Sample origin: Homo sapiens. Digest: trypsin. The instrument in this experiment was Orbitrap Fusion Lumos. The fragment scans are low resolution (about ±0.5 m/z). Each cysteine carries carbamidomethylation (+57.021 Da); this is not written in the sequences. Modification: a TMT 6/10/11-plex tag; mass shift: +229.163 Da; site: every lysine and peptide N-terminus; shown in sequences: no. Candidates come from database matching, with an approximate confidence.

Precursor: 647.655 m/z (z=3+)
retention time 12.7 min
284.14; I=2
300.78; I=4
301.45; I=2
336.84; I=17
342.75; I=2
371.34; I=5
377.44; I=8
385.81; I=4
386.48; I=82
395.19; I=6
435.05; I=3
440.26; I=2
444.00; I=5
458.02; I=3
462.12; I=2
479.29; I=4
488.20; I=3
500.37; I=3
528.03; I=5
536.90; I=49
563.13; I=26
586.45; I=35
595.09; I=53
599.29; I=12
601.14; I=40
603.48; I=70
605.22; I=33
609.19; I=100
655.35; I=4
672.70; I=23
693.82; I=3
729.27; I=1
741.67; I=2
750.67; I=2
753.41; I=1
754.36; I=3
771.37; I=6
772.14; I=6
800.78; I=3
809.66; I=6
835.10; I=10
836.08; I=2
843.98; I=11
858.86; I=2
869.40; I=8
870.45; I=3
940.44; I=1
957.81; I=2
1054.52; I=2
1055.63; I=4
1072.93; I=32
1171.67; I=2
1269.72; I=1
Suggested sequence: NRGDLTADSVQRGS[Phospho]R
Chance of being right: 95%
Could also be: none
Chemical formula: C71[13C]4H131N27[15N]O30P | Monoisotopic mass: 1939.9428 Da
Matched peaks:
301.45: y3-H3PO4
336.84: b4(2+)
386.48: y10(3+) or y7-H3PO4(2+)
500.37: b2
536.90: b8(2+)
586.45: y11-H3PO4(2+)
672.70: b4
750.67: y14-H3PO4(2+)
772.14: b12(2+)
800.78: b13(2+)
835.10: b14-H3PO4(2+)
869.40: y7
870.45: y7 M+1
1055.63: y9
1072.93: b8